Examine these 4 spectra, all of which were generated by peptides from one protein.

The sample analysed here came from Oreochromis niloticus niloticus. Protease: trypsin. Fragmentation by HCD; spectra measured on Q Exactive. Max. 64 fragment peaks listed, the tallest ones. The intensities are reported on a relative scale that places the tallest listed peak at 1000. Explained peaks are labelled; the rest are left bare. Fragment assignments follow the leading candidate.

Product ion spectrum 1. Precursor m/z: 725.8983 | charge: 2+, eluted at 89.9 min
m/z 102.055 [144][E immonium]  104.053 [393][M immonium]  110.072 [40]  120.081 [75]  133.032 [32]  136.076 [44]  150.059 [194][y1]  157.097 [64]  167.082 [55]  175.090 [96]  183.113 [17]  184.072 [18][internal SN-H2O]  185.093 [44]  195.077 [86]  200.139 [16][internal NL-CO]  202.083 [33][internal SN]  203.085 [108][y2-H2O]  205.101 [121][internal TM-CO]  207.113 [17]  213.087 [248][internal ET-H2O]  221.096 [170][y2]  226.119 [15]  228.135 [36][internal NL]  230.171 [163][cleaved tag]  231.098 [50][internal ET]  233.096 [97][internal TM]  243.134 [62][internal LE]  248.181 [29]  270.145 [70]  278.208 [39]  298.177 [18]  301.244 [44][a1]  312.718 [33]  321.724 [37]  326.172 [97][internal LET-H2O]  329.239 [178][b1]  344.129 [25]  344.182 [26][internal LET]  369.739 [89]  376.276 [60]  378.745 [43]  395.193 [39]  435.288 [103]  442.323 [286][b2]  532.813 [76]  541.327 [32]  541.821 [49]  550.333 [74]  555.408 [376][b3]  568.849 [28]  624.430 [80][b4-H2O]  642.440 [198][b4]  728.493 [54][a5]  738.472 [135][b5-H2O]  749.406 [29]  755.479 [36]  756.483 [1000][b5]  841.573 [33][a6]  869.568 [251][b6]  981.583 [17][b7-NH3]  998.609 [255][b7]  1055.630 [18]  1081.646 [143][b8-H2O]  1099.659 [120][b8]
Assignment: [TMT6plex]-VILSNLETMAM
Conf.: almost certain, 99%

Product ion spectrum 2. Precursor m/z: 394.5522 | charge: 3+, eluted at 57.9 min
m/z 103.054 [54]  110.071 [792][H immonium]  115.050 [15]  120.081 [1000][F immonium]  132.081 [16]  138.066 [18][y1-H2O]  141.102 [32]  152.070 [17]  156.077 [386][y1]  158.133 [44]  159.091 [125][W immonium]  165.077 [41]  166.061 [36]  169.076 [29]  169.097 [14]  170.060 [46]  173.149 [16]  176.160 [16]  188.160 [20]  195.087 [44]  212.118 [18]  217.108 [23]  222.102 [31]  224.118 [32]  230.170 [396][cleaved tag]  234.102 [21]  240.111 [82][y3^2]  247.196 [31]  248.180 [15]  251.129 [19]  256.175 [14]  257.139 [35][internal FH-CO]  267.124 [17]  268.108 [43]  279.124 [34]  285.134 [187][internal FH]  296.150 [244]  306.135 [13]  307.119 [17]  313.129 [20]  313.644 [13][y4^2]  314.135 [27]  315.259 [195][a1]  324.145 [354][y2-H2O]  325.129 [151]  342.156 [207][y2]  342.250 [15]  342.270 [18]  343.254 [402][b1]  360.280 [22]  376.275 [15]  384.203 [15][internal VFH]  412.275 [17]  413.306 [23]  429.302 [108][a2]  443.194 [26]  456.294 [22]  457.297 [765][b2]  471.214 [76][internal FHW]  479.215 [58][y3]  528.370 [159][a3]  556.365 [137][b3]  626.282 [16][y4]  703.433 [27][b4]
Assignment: [TMT6plex]-INVFHWH
Conf.: almost certain, 98%

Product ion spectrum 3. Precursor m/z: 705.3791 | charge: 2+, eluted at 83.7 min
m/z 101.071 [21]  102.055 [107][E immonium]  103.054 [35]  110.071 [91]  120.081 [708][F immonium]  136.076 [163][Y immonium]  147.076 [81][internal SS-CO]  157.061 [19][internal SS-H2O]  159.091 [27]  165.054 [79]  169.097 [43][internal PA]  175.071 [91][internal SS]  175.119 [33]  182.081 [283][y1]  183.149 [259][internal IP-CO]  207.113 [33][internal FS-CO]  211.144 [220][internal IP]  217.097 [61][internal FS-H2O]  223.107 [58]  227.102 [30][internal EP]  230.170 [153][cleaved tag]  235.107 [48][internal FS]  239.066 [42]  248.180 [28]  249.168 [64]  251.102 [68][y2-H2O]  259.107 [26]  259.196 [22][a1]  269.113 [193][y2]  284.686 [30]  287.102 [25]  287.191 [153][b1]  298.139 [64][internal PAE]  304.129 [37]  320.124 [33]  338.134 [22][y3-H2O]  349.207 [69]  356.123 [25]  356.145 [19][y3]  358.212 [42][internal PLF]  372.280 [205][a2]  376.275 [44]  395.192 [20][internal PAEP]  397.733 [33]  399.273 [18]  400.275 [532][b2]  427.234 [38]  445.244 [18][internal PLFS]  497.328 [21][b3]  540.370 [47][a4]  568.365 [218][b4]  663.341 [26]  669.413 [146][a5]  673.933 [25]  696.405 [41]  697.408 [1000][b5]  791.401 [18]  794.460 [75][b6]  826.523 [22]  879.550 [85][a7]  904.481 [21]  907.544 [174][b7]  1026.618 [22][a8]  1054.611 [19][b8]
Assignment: [TMT6plex]-GIPAEPLFSSY
Conf.: almost certain, 99%

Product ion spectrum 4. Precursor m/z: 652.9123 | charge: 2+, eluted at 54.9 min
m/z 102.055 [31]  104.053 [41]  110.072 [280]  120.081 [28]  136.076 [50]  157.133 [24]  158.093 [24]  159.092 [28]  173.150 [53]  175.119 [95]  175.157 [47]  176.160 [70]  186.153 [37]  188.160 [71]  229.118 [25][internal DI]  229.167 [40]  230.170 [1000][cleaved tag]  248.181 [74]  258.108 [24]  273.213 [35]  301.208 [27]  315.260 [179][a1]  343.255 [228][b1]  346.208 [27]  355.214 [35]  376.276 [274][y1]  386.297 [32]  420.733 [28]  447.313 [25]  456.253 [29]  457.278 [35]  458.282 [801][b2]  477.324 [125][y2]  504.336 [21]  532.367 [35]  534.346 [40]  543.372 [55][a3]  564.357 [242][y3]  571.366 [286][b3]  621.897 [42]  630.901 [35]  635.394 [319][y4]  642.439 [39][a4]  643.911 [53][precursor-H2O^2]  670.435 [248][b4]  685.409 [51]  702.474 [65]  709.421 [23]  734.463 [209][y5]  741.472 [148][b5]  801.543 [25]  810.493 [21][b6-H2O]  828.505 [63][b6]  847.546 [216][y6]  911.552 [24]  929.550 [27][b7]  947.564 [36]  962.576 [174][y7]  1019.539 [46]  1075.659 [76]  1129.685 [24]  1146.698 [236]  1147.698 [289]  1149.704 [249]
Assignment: [TMT6plex]-LDIVASTK[TMT6plex]
Conf.: almost certain, 99%

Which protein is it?
Beta-hexosaminidase (HEXB, A0A669ESP4).

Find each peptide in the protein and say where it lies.
VILSNLETMAM (208-218), INVFHWH (221-227), LDIVASTK (383-390), GIPAEPLFSSY (531-541).

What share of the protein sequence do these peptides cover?
The covered part amounts to 37 of 549 residues (7%).